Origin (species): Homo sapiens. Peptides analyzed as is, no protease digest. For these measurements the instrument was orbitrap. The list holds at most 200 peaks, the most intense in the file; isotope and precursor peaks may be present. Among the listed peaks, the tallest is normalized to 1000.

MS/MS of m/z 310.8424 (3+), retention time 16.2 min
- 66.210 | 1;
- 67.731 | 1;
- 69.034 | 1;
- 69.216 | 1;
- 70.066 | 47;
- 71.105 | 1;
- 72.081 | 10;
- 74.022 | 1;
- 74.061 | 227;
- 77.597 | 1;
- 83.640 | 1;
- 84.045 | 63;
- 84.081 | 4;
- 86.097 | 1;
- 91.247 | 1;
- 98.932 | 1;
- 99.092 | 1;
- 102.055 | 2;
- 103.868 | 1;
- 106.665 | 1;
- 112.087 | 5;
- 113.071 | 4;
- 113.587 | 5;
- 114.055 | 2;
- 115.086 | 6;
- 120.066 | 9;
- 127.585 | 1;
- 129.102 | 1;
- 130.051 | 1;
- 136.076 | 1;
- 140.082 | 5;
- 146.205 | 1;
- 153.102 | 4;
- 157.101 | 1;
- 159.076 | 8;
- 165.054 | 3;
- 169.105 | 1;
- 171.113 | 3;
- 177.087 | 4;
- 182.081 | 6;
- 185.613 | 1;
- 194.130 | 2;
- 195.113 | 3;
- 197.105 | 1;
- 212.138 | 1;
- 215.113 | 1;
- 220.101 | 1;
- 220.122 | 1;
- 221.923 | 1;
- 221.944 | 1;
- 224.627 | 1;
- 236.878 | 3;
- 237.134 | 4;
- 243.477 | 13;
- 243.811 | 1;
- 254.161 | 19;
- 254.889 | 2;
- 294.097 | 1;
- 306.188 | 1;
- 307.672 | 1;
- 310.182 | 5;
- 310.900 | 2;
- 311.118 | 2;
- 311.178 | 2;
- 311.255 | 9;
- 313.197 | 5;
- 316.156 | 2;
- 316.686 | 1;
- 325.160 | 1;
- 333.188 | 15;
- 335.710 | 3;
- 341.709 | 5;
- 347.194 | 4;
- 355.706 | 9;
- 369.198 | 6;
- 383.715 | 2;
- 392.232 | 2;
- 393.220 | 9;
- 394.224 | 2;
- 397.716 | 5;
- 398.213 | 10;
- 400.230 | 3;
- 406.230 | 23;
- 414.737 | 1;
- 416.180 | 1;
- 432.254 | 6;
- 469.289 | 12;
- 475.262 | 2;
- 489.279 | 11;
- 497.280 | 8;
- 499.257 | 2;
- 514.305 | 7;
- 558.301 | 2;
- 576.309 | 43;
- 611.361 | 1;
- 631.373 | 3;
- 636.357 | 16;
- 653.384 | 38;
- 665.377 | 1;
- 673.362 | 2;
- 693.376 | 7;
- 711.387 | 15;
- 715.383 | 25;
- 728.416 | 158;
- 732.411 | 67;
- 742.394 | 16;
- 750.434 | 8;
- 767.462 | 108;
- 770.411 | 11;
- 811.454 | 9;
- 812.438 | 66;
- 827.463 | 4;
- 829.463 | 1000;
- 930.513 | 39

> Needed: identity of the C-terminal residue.
T, that is, threonine.

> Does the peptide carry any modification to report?
No modifications to list.

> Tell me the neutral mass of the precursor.
Using (m/z − 1.00728) × 3, the mass is 929.505 Da.

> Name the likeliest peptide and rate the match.
TPRSGVRGT (firm)

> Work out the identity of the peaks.
120.066 -> y1; 177.087 -> y2; 333.188 -> y3; 432.254 -> y4; 489.279 -> y5; 576.309 -> y6; 732.411 -> y7; 829.463 -> y8; 499.257 -> b5; 811.454 -> b8; 406.230 -> b8²⁺; 102.055 -> y1-H2O; 159.076 -> y2-H2O; 558.301 -> y6-H2O; 715.383 -> y7-NH3; 812.438 -> y8-NH3; 169.105 -> b3-H2O²⁺; 397.716 -> b8-NH3²⁺; 74.061 -> a1; 171.113 -> a2; 930.513 -> precursor; 254.161 -> internal PR; 313.197 -> internal GVR; 398.213 -> internal PRSG; 400.230 -> internal RSGV; 497.280 -> internal PRSGV; 653.384 -> internal PRSGVR; 70.066 -> imm P; 72.081 -> imm V; 112.087 -> imm R-NH3

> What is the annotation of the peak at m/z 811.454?
Ion: b8. m/z: 811.454. Corresponds to the first 8 residues (TPRSGVRG), charge 1+.

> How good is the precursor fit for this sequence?
The calculated m/z comes out at 310.8420, for an error of +1.2 ppm.

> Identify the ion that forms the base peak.
m/z 829.463 corresponds to y8, i.e. the last 8 residues (PRSGVRGT), charge 1+.

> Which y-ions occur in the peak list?
y1, y2, y3, y4, y5, y6, y7 and y8.